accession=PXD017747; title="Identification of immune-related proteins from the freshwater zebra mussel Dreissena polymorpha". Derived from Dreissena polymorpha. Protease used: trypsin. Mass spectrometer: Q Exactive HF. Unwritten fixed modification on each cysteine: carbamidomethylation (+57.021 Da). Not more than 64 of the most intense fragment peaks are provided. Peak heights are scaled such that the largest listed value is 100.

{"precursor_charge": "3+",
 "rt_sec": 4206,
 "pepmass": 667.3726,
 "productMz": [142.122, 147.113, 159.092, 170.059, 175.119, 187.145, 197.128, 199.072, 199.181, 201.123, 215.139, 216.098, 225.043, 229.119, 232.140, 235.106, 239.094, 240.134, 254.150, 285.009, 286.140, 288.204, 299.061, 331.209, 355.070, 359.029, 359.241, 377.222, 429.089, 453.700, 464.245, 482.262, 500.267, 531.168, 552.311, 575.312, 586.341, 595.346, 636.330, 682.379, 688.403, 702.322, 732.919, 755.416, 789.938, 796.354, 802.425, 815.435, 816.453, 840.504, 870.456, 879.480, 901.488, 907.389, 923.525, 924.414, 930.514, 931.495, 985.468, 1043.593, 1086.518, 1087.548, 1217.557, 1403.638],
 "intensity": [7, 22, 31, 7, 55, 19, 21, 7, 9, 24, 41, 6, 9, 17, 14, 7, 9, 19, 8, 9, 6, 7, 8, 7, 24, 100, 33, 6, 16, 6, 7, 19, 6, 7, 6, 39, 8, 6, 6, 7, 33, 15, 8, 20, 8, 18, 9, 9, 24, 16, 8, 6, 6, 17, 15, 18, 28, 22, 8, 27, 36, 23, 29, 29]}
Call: ELKELSEKLNQLTDAIR (confidence 0.99)
Modifications: none; Molecular formula: C86H150N24O30; Neutral mass: 1999.096 Da; Residues the ladder does not order: E1-L2, L5-E7, T13-D14
Matched peaks:
- y1, 175.12
- a2, 215.14
- y2, 288.20
- y3, 359.24
- b4-H2O, 482.26
- b4, 500.27
- y5, 575.31
- y10^2+, 586.34
- b5-H2O, 595.35
- b6-H2O, 682.38
- y6, 688.40
- b13-NH3^2+, 755.42
- y14^2+, 815.44
- y7, 816.45
- y15^2+, 879.48
- y8, 930.51
- y9, 1043.59
Apparently also in the isolation window: ITGVEVWMTDDSSHLVGR/3 at m/z 667.99, with y2 232.14, y3 331.21, y9 985.47, y10 1086.52, y11 1217.56, y12 1403.64